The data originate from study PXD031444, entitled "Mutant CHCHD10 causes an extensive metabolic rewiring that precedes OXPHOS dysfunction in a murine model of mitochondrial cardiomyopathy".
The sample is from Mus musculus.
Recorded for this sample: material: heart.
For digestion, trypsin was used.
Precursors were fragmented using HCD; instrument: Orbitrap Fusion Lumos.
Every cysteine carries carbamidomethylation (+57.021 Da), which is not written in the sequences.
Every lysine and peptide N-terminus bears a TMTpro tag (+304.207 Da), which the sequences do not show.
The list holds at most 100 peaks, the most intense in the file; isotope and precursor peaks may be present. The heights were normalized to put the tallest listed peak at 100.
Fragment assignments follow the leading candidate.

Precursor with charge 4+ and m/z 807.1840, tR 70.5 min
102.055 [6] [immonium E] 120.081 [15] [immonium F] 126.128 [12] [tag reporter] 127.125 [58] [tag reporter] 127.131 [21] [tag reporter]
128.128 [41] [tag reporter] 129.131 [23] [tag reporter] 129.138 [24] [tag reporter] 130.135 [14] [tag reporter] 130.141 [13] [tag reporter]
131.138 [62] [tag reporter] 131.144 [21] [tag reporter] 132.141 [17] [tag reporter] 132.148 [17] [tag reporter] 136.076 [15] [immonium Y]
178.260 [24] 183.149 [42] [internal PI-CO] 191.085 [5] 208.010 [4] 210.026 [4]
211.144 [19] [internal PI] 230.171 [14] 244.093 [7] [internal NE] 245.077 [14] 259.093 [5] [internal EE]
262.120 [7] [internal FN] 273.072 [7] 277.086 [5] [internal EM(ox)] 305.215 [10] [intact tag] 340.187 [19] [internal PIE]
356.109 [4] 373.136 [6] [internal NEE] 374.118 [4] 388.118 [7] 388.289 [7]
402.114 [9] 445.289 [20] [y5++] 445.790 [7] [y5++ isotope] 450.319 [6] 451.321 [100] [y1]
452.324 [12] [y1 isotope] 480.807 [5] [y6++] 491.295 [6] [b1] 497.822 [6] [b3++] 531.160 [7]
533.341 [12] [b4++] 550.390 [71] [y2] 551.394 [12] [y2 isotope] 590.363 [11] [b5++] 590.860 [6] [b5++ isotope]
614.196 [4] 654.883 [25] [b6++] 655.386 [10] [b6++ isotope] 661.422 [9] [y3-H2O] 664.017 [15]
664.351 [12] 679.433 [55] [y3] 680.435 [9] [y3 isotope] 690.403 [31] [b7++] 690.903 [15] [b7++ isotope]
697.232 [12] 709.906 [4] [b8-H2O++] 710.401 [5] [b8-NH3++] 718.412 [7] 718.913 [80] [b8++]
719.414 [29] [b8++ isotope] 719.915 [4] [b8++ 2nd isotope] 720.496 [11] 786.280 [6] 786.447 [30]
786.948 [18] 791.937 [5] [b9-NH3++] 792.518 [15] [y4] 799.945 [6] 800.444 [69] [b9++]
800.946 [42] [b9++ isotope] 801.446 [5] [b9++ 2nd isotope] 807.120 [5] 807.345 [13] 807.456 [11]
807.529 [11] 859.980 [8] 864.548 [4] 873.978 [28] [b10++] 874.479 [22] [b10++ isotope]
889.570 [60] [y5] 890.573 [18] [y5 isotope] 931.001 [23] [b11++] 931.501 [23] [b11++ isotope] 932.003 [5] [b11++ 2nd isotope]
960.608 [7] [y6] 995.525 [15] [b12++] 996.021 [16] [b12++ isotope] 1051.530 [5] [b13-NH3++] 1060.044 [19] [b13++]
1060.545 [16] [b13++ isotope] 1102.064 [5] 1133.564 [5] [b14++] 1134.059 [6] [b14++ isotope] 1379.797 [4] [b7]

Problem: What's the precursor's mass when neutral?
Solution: Taking the proton mass 1.00728 off the m/z and then multiplying by 4 gives 3224.707 Da.

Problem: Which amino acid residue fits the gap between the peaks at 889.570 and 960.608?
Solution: Delta = 71.038; match: alanine (A) (residue mass 71.037).

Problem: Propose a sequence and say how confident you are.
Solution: WKAANEAGYFNEEM(ox)APIEVK
Estimated probability: 99%